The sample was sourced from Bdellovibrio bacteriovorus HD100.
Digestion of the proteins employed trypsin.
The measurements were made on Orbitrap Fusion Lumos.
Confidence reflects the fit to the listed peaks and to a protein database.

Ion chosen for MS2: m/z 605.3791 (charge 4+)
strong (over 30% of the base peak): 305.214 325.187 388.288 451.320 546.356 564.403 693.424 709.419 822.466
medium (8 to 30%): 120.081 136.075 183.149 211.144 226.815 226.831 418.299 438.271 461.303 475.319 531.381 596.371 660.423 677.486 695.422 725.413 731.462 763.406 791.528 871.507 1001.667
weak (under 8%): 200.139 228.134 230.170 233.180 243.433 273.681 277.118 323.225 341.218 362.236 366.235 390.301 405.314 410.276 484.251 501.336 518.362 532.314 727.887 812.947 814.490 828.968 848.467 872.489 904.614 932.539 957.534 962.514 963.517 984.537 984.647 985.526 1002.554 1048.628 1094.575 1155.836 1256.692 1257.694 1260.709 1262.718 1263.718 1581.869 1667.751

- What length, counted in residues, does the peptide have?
  13 residues in total.

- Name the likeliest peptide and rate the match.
  [TMTpro]-GLAFEYK[TMTpro]PINLLK[TMTpro]
Match confidence: 0.99
Close rivals: nothing close

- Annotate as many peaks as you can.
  {"F immonium": 120.081, "Y immonium": 136.075, "internal-PI-CO": 183.149, "internal-IN-CO": 200.139, "internal-PI": 211.144, "internal-IN": 228.134, "internal-FE": 277.118, "whole tag": 305.214, "internal-PIN": 325.187, "internal-INL": 341.218, "b1": 362.236, "internal-PINL": 438.271, "y1": 451.320, "b2": 475.319, "y6(2+)": 501.336, "a3": 518.362, "b3": 546.356, "y2": 564.403, "internal-YK[TMTpro]": 596.371, "y3": 677.486, "b4": 693.424, "b7(2+)": 709.419, "internal-EYK[TMTpro]": 725.413, "y4": 791.528, "b9(2+)": 814.490, "b5": 822.466, "b10(2+)": 871.507, "y5": 904.614, "a6": 957.534, "y6-NH3": 984.647, "b6": 985.526, "y6": 1001.667}

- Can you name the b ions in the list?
  b1, b2, b3, b4, b5, b6, b7, b9 and b10.

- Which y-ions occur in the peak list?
  y1, y2, y3, y4, y5 and y6.

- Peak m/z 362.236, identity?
  The ion observed at m/z 362.236 is b1. It represents the first residue (G), charge 1+.